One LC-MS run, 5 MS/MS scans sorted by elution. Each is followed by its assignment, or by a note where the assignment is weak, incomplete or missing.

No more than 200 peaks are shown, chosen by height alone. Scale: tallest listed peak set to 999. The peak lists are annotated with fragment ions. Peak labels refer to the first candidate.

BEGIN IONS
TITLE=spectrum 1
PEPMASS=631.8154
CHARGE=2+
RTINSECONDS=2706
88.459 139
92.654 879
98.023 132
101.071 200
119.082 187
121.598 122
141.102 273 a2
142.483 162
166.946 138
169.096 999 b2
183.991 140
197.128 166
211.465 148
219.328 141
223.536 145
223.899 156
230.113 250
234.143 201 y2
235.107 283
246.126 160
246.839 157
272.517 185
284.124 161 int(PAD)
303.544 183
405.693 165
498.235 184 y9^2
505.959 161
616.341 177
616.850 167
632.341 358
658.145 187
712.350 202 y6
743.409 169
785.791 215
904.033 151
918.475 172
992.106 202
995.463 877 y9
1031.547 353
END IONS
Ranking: {"APVPADSLYDSK": "fairly confident"}
Modifications: none
Calculated monoisotopic mass: 1261.6190 Da
Cleavages seen: 4 of 11
Neutral mass: 1261.616 Da

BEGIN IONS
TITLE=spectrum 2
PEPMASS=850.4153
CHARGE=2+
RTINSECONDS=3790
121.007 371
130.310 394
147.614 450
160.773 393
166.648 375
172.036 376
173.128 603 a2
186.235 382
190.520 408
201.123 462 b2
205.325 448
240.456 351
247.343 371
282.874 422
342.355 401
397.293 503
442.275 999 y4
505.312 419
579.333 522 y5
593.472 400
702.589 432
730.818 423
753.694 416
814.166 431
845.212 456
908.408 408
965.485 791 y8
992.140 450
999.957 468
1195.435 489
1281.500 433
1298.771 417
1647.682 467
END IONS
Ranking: {"TVEEYLQEEHPGLR": "fairly confident"}
Modifications: none
Calculated monoisotopic mass: 1698.8213 Da
Cleavages seen: 4 of 13
Neutral mass: 1698.816 Da

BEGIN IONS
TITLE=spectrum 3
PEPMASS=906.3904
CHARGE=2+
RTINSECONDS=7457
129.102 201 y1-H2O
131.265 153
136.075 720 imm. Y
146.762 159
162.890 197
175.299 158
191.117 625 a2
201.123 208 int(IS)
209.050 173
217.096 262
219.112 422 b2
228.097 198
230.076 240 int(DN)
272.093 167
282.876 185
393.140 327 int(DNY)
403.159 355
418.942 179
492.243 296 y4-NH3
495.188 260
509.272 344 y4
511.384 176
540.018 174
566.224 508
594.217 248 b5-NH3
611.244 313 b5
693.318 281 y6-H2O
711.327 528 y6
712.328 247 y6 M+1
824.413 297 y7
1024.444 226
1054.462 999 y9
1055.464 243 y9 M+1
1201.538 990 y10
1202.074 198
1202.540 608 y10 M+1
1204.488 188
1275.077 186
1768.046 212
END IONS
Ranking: {"FADNYFDDISDQFSK": "fairly confident"}
Modifications: none
Calculated monoisotopic mass: 1810.7686 Da
Cleavages seen: 6 of 14
Neutral mass: 1810.766 Da

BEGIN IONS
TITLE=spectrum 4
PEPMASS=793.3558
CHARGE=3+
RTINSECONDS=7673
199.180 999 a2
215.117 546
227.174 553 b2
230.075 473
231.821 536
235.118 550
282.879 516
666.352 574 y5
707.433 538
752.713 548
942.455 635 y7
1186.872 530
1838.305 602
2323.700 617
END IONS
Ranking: {"ILQNSDDGEFWMEFEDFKK": "tentative"}
Neutral mass: 2377.046 Da

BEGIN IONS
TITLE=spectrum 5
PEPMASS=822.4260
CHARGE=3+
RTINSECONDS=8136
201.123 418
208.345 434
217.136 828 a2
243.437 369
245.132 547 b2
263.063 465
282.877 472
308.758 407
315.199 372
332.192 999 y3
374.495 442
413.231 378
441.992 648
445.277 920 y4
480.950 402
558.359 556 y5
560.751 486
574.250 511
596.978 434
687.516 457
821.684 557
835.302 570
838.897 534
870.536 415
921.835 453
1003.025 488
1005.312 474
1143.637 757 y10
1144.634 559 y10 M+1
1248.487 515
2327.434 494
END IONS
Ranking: {"LMPYTETSTGQLTQDLQLLANK": "tentative"}
Neutral mass: 2464.256 Da

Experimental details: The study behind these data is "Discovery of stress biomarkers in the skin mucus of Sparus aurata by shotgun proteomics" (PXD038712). The material is from Sparus aurata. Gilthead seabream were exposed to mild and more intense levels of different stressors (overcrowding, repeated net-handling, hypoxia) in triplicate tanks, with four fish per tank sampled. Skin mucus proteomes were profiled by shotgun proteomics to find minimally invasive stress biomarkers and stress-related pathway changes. Enzymatic digestion was performed using trypsin. The peptides were measured on Q Exactive.